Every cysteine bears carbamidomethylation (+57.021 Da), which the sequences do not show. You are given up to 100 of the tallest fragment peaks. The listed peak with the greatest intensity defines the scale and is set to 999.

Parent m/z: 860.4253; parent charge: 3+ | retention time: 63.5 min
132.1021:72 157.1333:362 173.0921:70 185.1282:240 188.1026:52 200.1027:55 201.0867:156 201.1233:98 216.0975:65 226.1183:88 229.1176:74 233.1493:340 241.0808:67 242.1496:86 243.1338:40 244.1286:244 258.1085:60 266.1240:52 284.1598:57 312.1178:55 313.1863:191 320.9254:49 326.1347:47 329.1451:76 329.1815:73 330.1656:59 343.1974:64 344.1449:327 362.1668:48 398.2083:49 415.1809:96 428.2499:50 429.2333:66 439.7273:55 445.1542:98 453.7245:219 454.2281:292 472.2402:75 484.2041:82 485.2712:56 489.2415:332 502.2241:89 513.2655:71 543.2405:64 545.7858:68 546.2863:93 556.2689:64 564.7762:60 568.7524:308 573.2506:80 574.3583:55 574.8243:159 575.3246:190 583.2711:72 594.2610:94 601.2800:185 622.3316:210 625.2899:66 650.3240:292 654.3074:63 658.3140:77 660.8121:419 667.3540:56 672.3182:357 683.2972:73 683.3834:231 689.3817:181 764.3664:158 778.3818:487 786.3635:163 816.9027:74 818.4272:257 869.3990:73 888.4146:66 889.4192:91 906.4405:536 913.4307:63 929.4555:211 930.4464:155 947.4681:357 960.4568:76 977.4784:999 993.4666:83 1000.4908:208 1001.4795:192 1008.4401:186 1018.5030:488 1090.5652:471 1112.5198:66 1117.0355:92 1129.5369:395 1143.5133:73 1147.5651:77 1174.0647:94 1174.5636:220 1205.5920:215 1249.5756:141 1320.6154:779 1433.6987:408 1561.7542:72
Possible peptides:
1. ALQEAHQQALDDLQAEEDKVNTL 0.99
Molecular formula: C108H175N31O42; Theoretical neutral mass: 2578.2511 Da; Share of listed intensity explained: 74%; Cleavages seen: 19 of 22; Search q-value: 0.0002; Measured neutral mass: 2578.254 Da; Order not shown by the fragments: A1-L2, E4-A5, K19-V20
Assignments:
mz,ion
132.1021,y1
157.1333,a2
173.0921,EA-CO internal
185.1282,b2
188.1026,NT-CO internal
200.1027,QA internal
201.0867,EA internal
201.1233,LD-CO internal
216.0975,NT internal
229.1176,LD internal
233.1493,y2
242.1496,LQ internal
244.1286,DK internal
258.1085,QE internal
266.1240,HQ internal
313.1863,b3
329.1451,QEA internal
329.1815,y3-H2O
330.1656,y3-NH3
343.1974,DKV internal
344.1449,LDD internal
415.1809,ALDD internal
428.2499,y4-H2O
429.2333,y4-NH3
445.1542,AEED internal
453.7245,b8^2
472.2402,EDKV internal
485.2712,a5
489.2415,b9^2
513.2655,b5
545.7858,b10^2
546.2863,b10^2 M+1
564.7762,y10-H2O^2
574.3583,y5
622.3316,a6
650.3240,b6
660.8121,b12^2
689.3817,y6
778.3818,b7
816.9027,b15^2
818.4272,y7
889.4192,b8-NH3
906.4405,b8
929.4555,y8-H2O
930.4464,y8-NH3
947.4681,y8
960.4568,b9-NH3
977.4784,b9
1000.4908,y9-H2O
1001.4795,y9-NH3
1018.5030,y9
1090.5652,b10
1117.0355,b20^2
1129.5369,y10-NH3
1174.0647,b21^2
1174.5636,b21^2 M+1
1205.5920,b11
1320.6154,b12
1433.6987,b13
1561.7542,b14

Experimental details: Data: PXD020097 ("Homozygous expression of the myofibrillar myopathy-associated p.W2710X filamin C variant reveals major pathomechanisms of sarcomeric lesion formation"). The biological source of the sample is Mus musculus. Sample conditions: material: soleus muscle fiber sarcoplasm, laser-microdissected; extract: tryptic digest. Proteins were proteolysed with trypsin. Instrument | Q Exactive.